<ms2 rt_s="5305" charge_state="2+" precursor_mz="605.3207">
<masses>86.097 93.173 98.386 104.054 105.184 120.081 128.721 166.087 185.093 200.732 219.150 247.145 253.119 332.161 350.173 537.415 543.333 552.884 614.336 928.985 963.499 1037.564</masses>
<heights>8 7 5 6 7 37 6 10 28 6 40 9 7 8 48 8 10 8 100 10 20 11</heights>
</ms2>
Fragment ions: 166.09 = y1, 253.12 = y2, 350.17 = y3, 963.50 = y9, 247.15 = b2, 543.33 = b5, 332.16 = y3-H2O, 219.15 = a2, 185.09 = internal-PS, 614.34 = internal-PKAVSM, 104.05 = imm(M), 120.08 = imm(F)
Ranking:
- VFPKAVSMPSF - 99%
Modifications: none; Precursor mass error: +0.4 ppm; Share of listed intensity explained: 81%; Bond coverage: 5 of 10; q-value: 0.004; Measured neutral mass: 1208.627 Da

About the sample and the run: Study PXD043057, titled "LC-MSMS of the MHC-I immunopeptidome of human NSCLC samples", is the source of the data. The sample derives from Homo sapiens. Sample conditions: material: lung tumor tissue; clinical group: non-small cell lung carcinoma; extract: MHC class I immunoprecipitation (W6/32), eluted peptides. Sample preparation did not include digestion with a protease. Instrument | orbitrap.